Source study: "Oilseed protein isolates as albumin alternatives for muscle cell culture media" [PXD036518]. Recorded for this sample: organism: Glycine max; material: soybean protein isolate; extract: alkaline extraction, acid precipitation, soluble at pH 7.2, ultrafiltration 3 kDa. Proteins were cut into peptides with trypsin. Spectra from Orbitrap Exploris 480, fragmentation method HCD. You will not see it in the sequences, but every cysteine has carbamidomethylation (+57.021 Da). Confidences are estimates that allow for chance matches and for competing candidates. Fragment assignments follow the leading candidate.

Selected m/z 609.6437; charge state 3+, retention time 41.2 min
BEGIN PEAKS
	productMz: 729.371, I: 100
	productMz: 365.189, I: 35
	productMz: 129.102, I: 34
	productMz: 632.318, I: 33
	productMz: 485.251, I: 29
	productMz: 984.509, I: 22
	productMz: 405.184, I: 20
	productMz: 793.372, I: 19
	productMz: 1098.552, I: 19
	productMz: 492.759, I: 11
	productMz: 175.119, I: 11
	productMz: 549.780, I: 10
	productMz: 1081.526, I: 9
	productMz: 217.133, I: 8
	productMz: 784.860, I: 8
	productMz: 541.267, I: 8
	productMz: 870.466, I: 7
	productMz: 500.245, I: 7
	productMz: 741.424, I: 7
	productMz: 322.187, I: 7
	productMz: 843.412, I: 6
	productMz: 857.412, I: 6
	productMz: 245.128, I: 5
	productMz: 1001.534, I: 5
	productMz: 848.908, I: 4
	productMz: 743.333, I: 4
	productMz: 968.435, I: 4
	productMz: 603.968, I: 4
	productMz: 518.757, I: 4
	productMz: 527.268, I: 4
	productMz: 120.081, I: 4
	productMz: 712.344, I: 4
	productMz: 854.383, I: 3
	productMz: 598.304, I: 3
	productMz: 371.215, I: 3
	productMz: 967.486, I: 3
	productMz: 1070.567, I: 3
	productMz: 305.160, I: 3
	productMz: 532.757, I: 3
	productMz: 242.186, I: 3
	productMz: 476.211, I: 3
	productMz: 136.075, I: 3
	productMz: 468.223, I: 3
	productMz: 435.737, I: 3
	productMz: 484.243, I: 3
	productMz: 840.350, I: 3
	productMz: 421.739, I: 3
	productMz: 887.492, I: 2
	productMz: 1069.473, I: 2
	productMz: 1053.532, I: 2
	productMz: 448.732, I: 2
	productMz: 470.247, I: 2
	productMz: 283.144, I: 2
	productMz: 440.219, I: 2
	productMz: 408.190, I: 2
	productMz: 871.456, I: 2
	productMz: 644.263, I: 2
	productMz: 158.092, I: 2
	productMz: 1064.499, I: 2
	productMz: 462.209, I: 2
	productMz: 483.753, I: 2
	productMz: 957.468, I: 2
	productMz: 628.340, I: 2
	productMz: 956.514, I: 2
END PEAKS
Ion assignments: 175.119 (y1 +R), 322.187 (y2 +F), 485.251 (y3 +Y), 632.318 (y4 +F), 729.371 (y5 +P), 365.189 (y5^2), 843.412 (y6 +N), 793.372 (y12^2), 857.412 (y13^2 +K), 242.186 (b2 +LK), 741.424 (b6), 371.215 (b6^2), 870.466 (b7 +E), 435.737 (b7^2), 984.509 (b8 +N), 492.759 (b8^2), 1098.552 (b9 +N), 549.780 (b9^2), 598.304 (b10^2 +P), 158.092 (y1-NH3), 305.160 (y2-NH3), 468.223 (y3-NH3), 712.344 (y5-NH3), 1069.473 (y8-NH3), 784.860 (y12-NH3^2), 848.908 (y13-NH3^2), 967.486 (b8-NH3), 483.753 (b8-H2O^2), 484.243 (b8-NH3^2), 1081.526 (b9-NH3), 541.267 (b9-NH3^2), 956.514 (a8), 603.968 (p-NH3^3), 217.133 (PF-CO internal), 245.128 (PF internal), 408.190 (PFY internal), 500.245 (VRED internal), 120.081 (F immonium), 136.075 (Y immonium)
Proposed peptides: {"LKVREDENNPFYFR": "99%"}
Chemical formula: C83H123N23O24; Calculated mass: 1825.9111 Da; Precursor error: -1.0 ppm; Matched intensity: 78%; Bond coverage: 10 of 13; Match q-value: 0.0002; Precursor neutral mass: 1825.909 Da; Residues the ladder does not order: V3-D6